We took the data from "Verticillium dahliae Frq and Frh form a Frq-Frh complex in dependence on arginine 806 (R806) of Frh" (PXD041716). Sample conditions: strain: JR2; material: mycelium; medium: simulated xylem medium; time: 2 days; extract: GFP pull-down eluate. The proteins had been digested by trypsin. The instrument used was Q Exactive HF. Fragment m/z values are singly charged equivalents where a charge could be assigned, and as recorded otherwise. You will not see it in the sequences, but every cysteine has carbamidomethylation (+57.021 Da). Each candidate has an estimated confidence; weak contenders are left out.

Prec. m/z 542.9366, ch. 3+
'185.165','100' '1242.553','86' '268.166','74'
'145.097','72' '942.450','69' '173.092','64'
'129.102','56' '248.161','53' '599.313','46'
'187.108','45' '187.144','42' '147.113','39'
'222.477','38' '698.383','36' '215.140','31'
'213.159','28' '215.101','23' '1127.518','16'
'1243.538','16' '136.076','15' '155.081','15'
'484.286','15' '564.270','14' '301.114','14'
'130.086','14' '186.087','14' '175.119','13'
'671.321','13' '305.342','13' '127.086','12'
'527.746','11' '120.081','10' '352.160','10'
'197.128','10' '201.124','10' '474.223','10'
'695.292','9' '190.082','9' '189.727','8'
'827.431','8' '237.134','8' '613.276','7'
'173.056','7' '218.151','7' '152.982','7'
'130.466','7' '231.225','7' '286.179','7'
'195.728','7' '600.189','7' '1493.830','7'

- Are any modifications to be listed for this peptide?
  No, none.

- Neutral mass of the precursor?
  1625.788 Da = 3 × (m/z − 1.00728).

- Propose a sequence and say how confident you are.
  ATLVDGQDEVDHVTK
Match confidence: 0.99

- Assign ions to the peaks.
  129.102: y1-H2O, 130.086: y1-NH3, 145.097: a2, 147.113: y1, 155.081: b2-H2O, 173.056: internal-DG, 173.092: b2, 185.165: internal-LV-CO, 186.087: internal-GQ, 187.108: internal-VD-CO, 187.144: internal-TL-CO, 197.128: internal-TL-H2O, 201.124: internal-VT, 213.159: internal-LV, 215.101: internal-VD, 215.140: internal-TL, 237.134: internal-HV, 248.161: y2, 268.166: b3-H2O, 286.179: b3, 301.114: internal-DGQ, 352.160: internal-VDH, 484.286: y4, 564.270: y10 2+, 599.313: y5, 613.276: y11-NH3 2+, 671.321: y12 2+, 698.383: y6, 827.431: y7, 942.450: y8, 1127.518: y10, 1242.553: y11

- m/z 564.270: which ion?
  m/z 564.270 represents y10 2+, namely the last 10 residues (GQDEVDHVTK), charge 2+.